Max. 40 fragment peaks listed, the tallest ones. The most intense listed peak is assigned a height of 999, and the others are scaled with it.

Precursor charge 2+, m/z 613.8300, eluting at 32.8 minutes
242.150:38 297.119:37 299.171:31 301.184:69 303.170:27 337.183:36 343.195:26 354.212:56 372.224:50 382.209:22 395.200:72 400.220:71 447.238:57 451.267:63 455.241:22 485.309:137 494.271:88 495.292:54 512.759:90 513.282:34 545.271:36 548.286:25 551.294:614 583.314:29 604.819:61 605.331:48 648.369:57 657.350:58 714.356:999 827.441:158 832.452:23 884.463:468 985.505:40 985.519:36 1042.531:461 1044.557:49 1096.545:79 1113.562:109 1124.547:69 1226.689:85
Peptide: LAGTGLYGVYGR
Est. probability: 0.99
Alternative assignments: none
Formula: C56H87N15O16
Calculated monoisotopic mass: 1225.6455 Da
Share of listed intensity explained: 77%
From protein: PAS-family motility and cell cycle regulatory protein MopJ (mopJ, A0A0H3C6X2)
Organism: Caulobacter vibrioides
Observed mass: 1225.645 Da
Assigned peaks: b3+ = 242.150, b4+ = 343.195, a5+ = 372.224, b5-H2O+ = 382.209, y3+ = 395.200, b5+ = 400.220, y4+ = 494.271, b6-H2O+ = 495.292, y10-H2O++ = 512.759, y11-H2O++ = 548.286, y5+ = 551.294, precursor-H2O++ = 604.819, y6+ = 714.356, y7+ = 827.441, b9+ = 832.452, y8+ = 884.463, y9+ = 985.505, y10+ = 1042.531, y11-NH3+ = 1096.545, y11+ = 1113.562

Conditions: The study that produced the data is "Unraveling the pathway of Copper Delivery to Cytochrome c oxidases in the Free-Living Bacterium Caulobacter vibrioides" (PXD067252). Sample from Caulobacter vibrioides NA1000. Recorded for this sample: strain: NA1000; material: whole cells. Protein digestion was performed with trypsin. Measurements were performed with timsTOF Pro as the instrument.